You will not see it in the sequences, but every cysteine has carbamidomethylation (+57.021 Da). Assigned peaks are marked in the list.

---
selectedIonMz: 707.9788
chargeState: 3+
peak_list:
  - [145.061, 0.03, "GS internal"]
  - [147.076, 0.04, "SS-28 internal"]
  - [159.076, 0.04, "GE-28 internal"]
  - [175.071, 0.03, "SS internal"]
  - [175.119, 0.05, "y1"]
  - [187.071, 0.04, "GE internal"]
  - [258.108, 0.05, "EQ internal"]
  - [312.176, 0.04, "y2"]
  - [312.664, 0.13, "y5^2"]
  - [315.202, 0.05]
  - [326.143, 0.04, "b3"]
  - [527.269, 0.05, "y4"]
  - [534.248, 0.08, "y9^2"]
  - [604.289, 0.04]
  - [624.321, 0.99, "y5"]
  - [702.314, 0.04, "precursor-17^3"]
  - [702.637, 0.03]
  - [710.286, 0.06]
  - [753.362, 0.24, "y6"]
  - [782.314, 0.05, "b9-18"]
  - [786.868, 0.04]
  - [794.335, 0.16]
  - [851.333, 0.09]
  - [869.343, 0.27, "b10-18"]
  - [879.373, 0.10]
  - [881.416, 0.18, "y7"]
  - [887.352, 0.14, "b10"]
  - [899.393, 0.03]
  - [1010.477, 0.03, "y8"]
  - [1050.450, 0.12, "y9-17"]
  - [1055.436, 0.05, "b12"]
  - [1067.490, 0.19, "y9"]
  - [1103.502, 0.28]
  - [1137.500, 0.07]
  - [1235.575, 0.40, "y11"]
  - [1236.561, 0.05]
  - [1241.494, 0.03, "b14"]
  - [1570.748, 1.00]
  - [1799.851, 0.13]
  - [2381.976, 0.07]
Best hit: STHTDGGGSSPAGEQEPSQHR (almost certain, 99%)
Modifications: none
Chemical formula: C83H128N30O36
Calculated mass: 2120.9108 Da
Mass error: +1.8 ppm
Bonds covered: 10 of 20
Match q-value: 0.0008
Source protein: Papilin (PAPLN, O95428)

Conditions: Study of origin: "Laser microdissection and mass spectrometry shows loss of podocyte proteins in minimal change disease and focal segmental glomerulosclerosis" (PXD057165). The sample comes from Homo sapiens. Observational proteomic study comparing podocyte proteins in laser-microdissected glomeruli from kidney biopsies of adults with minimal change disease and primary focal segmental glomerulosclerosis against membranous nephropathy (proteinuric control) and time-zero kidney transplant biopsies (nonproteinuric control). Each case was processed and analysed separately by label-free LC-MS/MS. Experimental condition: material: kidney glomeruli (laser-microdissected, FFPE biopsy); clinical group: membranous nephropathy. The digestion used trypsin. These spectra were measured on Q Exactive.